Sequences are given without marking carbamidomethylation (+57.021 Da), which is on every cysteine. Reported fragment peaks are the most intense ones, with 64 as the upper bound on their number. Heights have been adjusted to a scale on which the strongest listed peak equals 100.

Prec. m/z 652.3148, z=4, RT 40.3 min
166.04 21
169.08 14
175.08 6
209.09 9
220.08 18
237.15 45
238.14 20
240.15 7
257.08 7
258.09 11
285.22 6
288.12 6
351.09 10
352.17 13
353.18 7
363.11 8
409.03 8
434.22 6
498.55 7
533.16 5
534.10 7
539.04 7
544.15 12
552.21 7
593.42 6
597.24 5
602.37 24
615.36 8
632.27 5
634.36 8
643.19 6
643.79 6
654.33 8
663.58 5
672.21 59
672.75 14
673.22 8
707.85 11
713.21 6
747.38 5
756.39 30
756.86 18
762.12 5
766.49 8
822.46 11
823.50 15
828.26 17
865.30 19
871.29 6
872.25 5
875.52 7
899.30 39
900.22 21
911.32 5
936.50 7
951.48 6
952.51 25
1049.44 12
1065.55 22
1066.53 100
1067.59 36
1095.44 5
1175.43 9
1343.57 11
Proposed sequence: FHPDTDDAPVPAPAGDQKDVVASEK 99%
PTMs: none | Bond coverage: 12 of 24 | Residues the ladder does not order: F1-H2, P3-D6, P9-V10, P11-A12, P13-A14, G15-Q17, D19-V20, S23-K25
Marked peaks: 672.21 = y(13)²⁺ | 899.30 = b(8) | 756.39 = y(15)²⁺ | 900.22 = b(8) M+1 | 828.26 = b(7) | 258.09 = y(2)-H2O | 1343.57 = y(13) | 1175.43 = y(11) | 363.11 = y(3) | 257.08 = a(2) | 875.52 = y(8) | 434.22 = y(4) | 285.22 = b(2) | 713.21 = b(6) | 533.16 = y(5) | 747.38 = y(7) | 1095.44 = b(10)

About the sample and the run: Protease: trypsin. Acquired with HCD fragmentation. Low-resolution MS/MS; allow 0.5 m/z on fragment masses.